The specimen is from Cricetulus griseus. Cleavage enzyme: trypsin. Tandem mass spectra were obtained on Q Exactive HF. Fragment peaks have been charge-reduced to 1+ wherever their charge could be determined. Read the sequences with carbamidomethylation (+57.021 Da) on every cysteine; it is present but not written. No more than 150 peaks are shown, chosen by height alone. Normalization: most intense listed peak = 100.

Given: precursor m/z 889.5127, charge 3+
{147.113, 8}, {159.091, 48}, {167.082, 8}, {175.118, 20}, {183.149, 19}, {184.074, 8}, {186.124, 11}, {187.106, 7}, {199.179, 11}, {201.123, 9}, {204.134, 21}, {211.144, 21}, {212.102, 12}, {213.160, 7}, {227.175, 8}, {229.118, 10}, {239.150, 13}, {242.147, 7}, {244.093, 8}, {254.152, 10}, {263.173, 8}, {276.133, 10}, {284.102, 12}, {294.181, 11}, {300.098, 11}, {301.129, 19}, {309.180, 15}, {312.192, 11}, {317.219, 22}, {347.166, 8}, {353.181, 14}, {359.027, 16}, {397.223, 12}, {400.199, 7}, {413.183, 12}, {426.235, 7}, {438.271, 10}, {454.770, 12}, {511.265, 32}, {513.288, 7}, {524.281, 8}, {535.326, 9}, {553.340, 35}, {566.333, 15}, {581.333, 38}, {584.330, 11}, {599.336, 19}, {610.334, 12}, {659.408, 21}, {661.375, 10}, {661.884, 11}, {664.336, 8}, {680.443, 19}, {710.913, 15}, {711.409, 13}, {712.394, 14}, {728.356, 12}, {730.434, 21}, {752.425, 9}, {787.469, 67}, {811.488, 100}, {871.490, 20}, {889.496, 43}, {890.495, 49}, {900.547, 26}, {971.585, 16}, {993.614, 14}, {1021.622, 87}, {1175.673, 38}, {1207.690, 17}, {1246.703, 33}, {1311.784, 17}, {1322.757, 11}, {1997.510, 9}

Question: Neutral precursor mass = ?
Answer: The calculation (m/z − 1.00728) × 3 returns 2665.516 Da.

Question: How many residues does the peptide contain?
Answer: The peptide is 26 residues long.

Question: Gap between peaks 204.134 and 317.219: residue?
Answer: Measured gap 113.085 versus residue mass 113.084: a match to leucine or isoleucine (L/I).

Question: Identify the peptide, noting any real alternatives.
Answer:
  VRPTILMPLWNVAGFALGAGTALLGK [99%]

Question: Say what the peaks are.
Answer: y1 = 147.11; y2 = 204.13; y3 = 317.22; y7 = 659.41; y8 = 730.43; y9 = 787.47; y10 = 900.55; y11 = 971.59; y13 = 1175.67; y14 = 1246.70; b6 = 680.44; b7 = 811.49; b8++ = 454.77; b9 = 1021.62; b10 = 1207.69; b11++ = 661.38; b12++ = 710.91; y2-H2O = 186.12; y2-NH3 = 187.11; y18-NH3++ = 871.49; b2-NH3 = 239.15; int(PL-CO) = 183.15; int(IL-CO) = 199.18; int(PL) = 211.14; int(IL) = 227.18; int(ALG) = 242.15; int(AGF) = 276.13; int(PTI-H2O) = 294.18; int(WN) = 301.13; int(PTI) = 312.19; int(PLW) = 397.22; int(WNV) = 400.20; int(PLWN) = 511.27; int(PLWNV) = 610.33; imm W = 159.09; b12++ isotope = 711.41

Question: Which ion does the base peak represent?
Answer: The peak at m/z 811.488 comes from b7, that is, the first 7 residues (VRPTILM), charge 1+.